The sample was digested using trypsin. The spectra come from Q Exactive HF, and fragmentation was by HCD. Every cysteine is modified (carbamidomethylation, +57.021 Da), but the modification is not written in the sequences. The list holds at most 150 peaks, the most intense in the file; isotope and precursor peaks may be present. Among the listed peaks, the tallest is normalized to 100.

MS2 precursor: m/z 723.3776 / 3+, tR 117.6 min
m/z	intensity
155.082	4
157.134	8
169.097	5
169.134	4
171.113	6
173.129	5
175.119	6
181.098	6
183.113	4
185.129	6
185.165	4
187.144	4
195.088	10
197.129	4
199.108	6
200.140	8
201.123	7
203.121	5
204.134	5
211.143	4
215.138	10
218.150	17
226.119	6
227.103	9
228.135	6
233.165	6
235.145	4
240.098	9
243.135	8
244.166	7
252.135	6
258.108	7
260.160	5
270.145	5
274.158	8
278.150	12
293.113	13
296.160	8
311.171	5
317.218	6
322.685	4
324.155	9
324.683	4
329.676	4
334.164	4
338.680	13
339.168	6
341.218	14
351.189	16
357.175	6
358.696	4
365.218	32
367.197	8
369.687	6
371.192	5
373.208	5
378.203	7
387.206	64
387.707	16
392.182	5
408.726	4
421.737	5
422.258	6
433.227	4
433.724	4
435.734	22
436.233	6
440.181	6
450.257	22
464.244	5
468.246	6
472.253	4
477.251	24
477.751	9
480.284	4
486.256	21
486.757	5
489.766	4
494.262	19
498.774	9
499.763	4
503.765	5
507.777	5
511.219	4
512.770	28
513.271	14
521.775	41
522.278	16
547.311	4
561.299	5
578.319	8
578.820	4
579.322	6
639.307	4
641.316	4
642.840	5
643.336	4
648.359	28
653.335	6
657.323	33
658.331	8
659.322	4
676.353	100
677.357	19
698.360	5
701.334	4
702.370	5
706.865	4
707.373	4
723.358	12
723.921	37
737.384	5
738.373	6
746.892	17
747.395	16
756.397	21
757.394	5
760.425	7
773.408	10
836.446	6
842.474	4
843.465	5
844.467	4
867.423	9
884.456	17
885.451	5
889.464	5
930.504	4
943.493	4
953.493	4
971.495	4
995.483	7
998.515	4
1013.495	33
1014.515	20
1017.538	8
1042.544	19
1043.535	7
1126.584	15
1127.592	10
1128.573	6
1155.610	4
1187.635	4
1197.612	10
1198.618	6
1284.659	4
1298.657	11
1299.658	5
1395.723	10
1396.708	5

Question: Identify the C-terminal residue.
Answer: Lysine, symbol K.

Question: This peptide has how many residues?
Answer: The peptide is 19 residues long.

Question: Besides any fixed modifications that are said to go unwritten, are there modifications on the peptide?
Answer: Nope.

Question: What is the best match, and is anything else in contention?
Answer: GHRVPEPPTAIEQVYEFAK, almost certain

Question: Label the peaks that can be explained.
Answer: 218.15 y2 | 365.22 y3 | 183.11 y3^2 | 494.26 y4 | 657.32 y5 | 756.40 y6 | 884.46 y7 | 1013.50 y8 | 1126.58 y9 | 1197.61 y10 | 1298.66 y11 | 1395.72 y12 | 698.36 y12^2 | 746.89 y13^2 | 195.09 b2 | 351.19 b3 | 450.26 b4 | 547.31 b5 | 274.16 b5^2 | 676.35 b6 | 338.68 b6^2 | 773.41 b7 | 387.21 b7^2 | 435.73 b8^2 | 486.26 b9^2 | 1042.54 b10 | 521.78 b10^2 | 578.32 b11^2 | 1284.66 b12 | 642.84 b12^2 | 706.87 b13^2 | 200.14 y2-H2O | 201.12 y2-NH3 | 639.31 y5-H2O | 867.42 y7-NH3 | 995.48 y8-H2O | 641.32 y11-NH3^2 | 334.16 b3-NH3 | 433.23 b4-NH3 | 659.32 b6-NH3 | 329.68 b6-H2O^2 | 378.20 b7-H2O^2 | 953.49 b9-H2O | 477.25 b9-H2O^2 | 512.77 b10-H2O^2 | 648.36 a6 | 157.13 int(AI-CO) | 169.13 int(VP-CO) | 171.11 int(PT-CO) | 181.10 int(PT-H2O) | 185.13 int(AI) | 197.13 int(VP) | 199.11 int(PT) | 215.14 int(IE-CO) | 227.10 int(PE) | 228.14 int(QV) | 240.10 int(EQ-H2O) | 243.14 int(IE) | 252.14 int(PTA-H2O) | 258.11 int(EQ) | 270.15 int(PTA) | 278.15 int(PPT-H2O) | 293.11 int(YE) | 296.16 int(PPT) | 324.16 int(PEP) | 339.17 int(EQV-H2O) | 357.18 int(EQV) | 367.20 int(PPTA) | 371.19 int(IEQ) | 392.18 int(VYE) | 440.18 int(YEF) | 480.28 int(PPTAI) | 511.22 int(YEFA) | 387.71 b7^2 13C | 436.23 b8^2 13C | 477.75 b9-H2O^2 13C | 486.76 b9^2 13C | 513.27 b10-H2O^2 13C | 522.28 b10^2 13C | 578.82 b11^2 13C | 643.34 b12^2 13C | 658.33 y5 13C | 677.36 b6 13C | 707.37 b13^2 13C | 747.40 y13^2 13C | 757.39 y6 13C | 1127.59 y9 13C | 1198.62 y10 13C | 1299.66 y11 13C

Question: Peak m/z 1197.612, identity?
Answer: The ion y10 gives the peak at m/z 1197.612; it corresponds to the last 10 residues (AIEQVYEFAK), charge 1+.